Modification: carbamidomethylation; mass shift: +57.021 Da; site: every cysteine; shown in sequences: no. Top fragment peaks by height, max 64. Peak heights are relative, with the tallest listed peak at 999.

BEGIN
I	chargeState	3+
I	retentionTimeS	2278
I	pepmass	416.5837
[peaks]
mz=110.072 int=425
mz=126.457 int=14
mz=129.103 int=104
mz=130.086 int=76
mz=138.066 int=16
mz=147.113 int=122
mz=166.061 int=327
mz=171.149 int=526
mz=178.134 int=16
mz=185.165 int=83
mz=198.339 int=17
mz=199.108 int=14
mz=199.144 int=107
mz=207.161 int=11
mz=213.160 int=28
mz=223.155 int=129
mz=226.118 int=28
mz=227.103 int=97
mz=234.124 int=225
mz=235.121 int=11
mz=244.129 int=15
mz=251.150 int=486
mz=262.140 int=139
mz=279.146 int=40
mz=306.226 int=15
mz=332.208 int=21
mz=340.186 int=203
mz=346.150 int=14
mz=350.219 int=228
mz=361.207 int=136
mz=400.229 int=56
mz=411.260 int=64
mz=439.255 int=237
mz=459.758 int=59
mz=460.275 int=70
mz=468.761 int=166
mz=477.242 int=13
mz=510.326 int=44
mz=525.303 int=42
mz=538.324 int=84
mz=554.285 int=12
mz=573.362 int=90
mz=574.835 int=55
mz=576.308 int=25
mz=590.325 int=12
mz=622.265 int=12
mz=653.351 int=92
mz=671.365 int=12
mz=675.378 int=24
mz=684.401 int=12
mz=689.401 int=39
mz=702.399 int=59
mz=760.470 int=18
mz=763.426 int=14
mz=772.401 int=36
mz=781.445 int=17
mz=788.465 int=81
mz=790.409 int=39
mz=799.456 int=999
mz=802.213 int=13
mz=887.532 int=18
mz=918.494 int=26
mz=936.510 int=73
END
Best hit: VVIHPELVVDK (confidence 0.99)
Elemental formula: C58H98N14O16 | Calculated monoisotopic mass: 1246.7285 Da | Explained intensity: 83% | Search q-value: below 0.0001 | Protein: Endoplasmic reticulum-Golgi intermediate compartment protein (SMACR_04901, A0A8S8ZLH8) | Organism: Sordaria macrospora
What each peak is: 110.072 [immonium H], 129.103 [y1-H2O], 130.086 [y1-NH3], 147.113 [y1], 171.149 [a2], 185.165 [VI-CO internal], 199.108 [PE-CO internal], 199.144 [b2], 213.160 [VI internal], 223.155 [IH-CO internal], 227.103 [PE internal], 244.129 [y2-H2O], 251.150 [IH internal], 262.140 [y2], 340.186 [PEL internal], 350.219 [VIH internal], 361.207 [y3], 400.229 [y7 2+], 439.255 [PELV internal], 459.758 [y8-H2O 2+], 460.275 [y4], 468.761 [y8 2+], 477.242 [IHPE internal], 525.303 [y9 2+], 538.324 [PELVV internal], 573.362 [y5], 574.835 [y10 2+], 653.351 [PELVVD internal], 675.378 [b6], 684.401 [y6-H2O], 702.399 [y6], 760.470 [a7], 781.445 [y7-H2O], 788.465 [b7], 799.456 [y7], 887.532 [b8], 918.494 [y8-H2O], 936.510 [y8]

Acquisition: Species sampled: Sordaria macrospora. Sample details: strain: R19027 (wild type); genotype: wild type; genome: PRJNA391581; material: mycelium; time: 7 days; medium: BMM liquid medium; method: trypsin digestion, pH 8. Digestion was done with trypsin.